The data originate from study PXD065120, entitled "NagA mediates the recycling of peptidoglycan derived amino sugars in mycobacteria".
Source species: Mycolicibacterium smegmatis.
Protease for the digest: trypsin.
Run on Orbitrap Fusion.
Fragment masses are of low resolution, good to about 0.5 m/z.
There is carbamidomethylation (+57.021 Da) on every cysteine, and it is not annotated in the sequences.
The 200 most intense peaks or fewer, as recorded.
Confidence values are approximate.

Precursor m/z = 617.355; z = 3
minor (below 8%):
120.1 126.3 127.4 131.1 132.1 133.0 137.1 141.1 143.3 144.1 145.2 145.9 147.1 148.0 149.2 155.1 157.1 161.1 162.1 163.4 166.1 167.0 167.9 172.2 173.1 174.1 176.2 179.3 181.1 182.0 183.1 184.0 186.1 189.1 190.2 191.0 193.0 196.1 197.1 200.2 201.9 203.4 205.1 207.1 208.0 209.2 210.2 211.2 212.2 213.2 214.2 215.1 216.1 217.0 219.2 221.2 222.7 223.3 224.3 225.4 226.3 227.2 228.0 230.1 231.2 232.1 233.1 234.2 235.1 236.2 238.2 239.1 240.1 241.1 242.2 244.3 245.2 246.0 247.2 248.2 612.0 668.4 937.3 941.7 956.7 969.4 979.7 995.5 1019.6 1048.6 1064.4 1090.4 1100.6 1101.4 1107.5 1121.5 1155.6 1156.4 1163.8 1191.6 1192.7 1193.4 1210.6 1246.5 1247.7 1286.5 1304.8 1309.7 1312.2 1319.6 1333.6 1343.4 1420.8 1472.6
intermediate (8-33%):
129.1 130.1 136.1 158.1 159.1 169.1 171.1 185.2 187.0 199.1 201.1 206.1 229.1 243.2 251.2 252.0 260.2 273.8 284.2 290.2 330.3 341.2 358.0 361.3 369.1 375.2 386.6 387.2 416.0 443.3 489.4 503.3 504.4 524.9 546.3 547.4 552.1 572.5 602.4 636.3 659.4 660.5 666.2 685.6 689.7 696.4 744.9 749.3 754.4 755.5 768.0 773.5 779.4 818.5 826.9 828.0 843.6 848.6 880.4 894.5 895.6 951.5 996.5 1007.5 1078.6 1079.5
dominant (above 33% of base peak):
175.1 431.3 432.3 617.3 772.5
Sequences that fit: {"VVSRPEPELALLDAGKR": "near certain"}
Formula: C81H140N24O25; Theoretical neutral mass: 1849.0421 Da; Intensity explained: 30%; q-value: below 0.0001; Measured neutral mass: 1849.043 Da
Fragment ions:
157.1 y1-H2O
171.1 a2
175.1 y1
199.1 b2
216.1 y4++
273.8 y5++
330.3 y6++
431.3 y4
432.3 y12-H2O+++ or y12-NH3+++
504.4 b9++
546.3 y5
659.4 y6
660.5 y6 13C
668.4 b6
772.5 y7
773.5 y7 13C
826.9 y15++
843.6 y8
894.5 b8
895.6 b8 13C
956.7 y9
1007.5 b9
1078.6 b10
1079.5 b10 13C
1191.6 b11
1304.8 b12